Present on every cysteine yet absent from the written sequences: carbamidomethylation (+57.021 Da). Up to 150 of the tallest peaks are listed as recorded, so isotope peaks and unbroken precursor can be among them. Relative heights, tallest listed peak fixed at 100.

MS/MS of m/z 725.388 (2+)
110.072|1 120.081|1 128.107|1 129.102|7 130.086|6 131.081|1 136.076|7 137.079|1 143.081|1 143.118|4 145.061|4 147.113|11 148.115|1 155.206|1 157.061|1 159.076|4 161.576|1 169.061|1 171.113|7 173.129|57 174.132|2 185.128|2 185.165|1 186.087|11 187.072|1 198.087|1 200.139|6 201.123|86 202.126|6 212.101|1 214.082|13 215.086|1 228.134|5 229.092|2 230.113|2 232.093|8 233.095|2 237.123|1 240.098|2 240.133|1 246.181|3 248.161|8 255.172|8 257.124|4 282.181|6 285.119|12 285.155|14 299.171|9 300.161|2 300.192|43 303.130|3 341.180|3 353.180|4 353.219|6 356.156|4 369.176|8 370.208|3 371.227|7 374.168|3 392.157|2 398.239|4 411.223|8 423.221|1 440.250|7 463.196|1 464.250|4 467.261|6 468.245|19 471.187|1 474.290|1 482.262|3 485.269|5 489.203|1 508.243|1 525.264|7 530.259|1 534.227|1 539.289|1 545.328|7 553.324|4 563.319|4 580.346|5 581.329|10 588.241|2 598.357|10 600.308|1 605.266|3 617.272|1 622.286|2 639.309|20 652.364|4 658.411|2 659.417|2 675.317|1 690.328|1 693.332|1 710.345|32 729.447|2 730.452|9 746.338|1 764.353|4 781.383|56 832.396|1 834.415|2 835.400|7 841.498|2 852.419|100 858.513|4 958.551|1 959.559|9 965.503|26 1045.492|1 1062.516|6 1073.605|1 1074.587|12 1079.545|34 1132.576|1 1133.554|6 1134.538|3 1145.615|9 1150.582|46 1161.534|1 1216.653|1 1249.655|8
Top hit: SLVANLAAANNYTK
Reliability: 0.99
Modified residues: none; Chemical formula: C63H104N18O21; Calculated monoisotopic mass: 1448.7623 Da; Explained intensity: 78%; Bonds covered: 12 of 13; Protein: Adenosine kinase (NEMVEDRAFT_v1g163941, A7RXR7); Position in protein: 141-154; Observed mass: 1448.761 Da
Labelled peaks:
| m/z | ion |
|---|---|
| 852.42 | y8 |
| 201.12 | b2 |
| 173.13 | a2 |
| 781.38 | y7 |
| 1150.58 | y11 |
| 300.19 | b3 |
| 1079.55 | y10 |
| 710.35 | y6 |
| 965.50 | y9 |
| 639.31 | y5 |
| 468.25 | b5-NH3 |
| 285.16 | int(VAN) |
| 186.09 | int(AN) |
| 147.11 | y1 |
| 598.36 | b6 |
| 581.33 | b6-NH3 |
| 299.17 | int(ANL) |
| 1249.66 | y12 |
| 411.22 | y3 |
| 248.16 | y2 |
| 371.23 | b4 |
| 525.26 | y4 |
| 171.11 | int(VA) |
| 136.08 | imm. Y |
| 835.40 | y8-NH3 |
| 129.10 | y1-H2O |
| 130.09 | y1-NH3 |
| 353.22 | b4-H2O |
| 200.14 | int(NL-CO) |
| 467.26 | b5-H2O |
| 282.18 | b3-H2O |
| 1062.52 | y10-NH3 |
| 1133.55 | y11-NH3 |
| 202.13 | b2 iso1 |
| 485.27 | b5 |
| 228.13 | int(NL) |
| 580.35 | b6-H2O |
| 764.35 | y7-NH3 |
| 257.12 | int(AAN) |
| 652.36 | b7-NH3 |
| 398.24 | int(LVAN) |
| 143.12 | int(VA-CO) |
| 370.21 | int(ANLA) |
| 392.16 | int(NNY) |
| 229.09 | int(NN) |
| 834.42 | y8-H2O |
| 622.29 | y5-NH3 |
| 174.13 | a2 iso1 |
| 185.13 | int(LA) |
| 143.08 | int(AA) |
| 463.20 | int(ANNY) |
| 508.24 | y4-NH3 |
| 1132.58 | y11-H2O |
| 148.12 | y1 iso1 |
| 137.08 | imm. Y iso1 |

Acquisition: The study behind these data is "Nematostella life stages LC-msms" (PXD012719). Taxon: Nematostella vectensis. enzyme=trypsin. What were the spectra measured on? Q Exactive. Processing: isotope clusters collapsed and converted to charge 1; other peaks left as measured.